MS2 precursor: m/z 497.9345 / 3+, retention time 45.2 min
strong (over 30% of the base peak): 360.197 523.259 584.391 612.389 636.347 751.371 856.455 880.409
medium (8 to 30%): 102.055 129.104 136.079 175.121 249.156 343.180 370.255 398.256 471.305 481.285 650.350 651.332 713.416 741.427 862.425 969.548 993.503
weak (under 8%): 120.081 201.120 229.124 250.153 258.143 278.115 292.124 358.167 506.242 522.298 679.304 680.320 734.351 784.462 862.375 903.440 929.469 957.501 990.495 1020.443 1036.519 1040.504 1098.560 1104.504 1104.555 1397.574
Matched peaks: {"y1 +R": 175.121, "y3 +NA": 360.197, "y4 +Y": 523.259, "y5 +L": 636.347, "y6 +D": 751.371, "y7 +E": 880.409, "y8 +I": 993.503, "b3 +RQI": 398.256, "b4^2 +T": 250.153, "b5 +I": 612.389, "b6 +E": 741.427, "b7 +D": 856.455, "b8 +L": 969.548, "y4-NH3": 506.242, "y6-NH3": 734.351, "b4-H2O": 481.285, "b11-H2O^2": 650.350, "a3": 370.255, "a5": 584.391, "internal YN": 278.115, "immonium E": 102.055}
Top hit: RQITIEDLYNAR
Reliability: very strong
Chemical formula: C64H106N20O21
Backbone bonds with an ion: 8 of 11
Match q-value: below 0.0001
Neutral mass: 1490.782 Da
Order not shown by the fragments: R1-I3, N10-A11

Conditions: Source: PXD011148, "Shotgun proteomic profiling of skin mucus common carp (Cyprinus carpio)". The sample was prepared from Cyprinus carpio. Proteins were proteolysed with trypsin. Spectrometer: TripleTOF 5600.